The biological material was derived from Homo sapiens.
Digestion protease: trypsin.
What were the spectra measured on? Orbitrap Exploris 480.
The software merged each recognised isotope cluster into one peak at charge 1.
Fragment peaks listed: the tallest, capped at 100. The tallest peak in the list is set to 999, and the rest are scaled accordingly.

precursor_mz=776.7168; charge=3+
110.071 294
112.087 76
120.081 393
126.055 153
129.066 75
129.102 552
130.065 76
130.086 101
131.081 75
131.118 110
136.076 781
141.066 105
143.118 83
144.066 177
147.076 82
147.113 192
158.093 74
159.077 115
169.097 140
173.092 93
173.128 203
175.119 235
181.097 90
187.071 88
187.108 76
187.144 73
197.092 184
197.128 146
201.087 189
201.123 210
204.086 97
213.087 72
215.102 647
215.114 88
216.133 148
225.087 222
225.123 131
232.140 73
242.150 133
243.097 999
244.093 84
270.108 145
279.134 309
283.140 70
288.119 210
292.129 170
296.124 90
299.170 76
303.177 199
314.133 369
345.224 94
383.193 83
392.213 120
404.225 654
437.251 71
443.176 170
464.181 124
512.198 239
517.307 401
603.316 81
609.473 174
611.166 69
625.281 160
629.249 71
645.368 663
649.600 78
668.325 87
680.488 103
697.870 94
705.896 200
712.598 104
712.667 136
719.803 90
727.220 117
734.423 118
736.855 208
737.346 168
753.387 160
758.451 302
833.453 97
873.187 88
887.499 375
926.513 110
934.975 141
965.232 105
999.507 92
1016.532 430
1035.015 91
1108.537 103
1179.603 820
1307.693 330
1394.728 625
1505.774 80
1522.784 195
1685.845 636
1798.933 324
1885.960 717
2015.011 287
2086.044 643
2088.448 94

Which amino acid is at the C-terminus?
Residue: arginine (R).

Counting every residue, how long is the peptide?
It contains 20 residues.

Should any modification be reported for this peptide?
Yes, it bears deamidation on Q12.

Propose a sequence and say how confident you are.
DEAEALYQTKYQ(+0.98)ELQITAGR (prob. 0.98)

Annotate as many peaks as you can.
112.09: immonium R-NH3, 136.08: immonium Y, 158.09: y1-NH3+, 175.12: y1+, 215.11: y2-NH3+, 232.14: y2+, 288.12: a3+, 303.18: y3+, 404.23: y4+, 517.31: y5+, 645.37: y6+, 758.45: y7+, 887.50: y8+, 999.51: y9-NH3+, 1016.53: y9+, 1179.60: y10+, 1307.69: y11+

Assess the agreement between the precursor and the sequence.
We calculate m/z 776.7166, so the error is +0.2 ppm.

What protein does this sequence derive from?
Keratin, type II cytoskeletal 1b (KRT77, Q7Z794), residues 351 to 370.

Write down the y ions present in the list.
y1, y2, y3, y4, y5, y6, y7, y8, y9, y10 and y11.

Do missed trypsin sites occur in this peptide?
1 left uncut: after K10.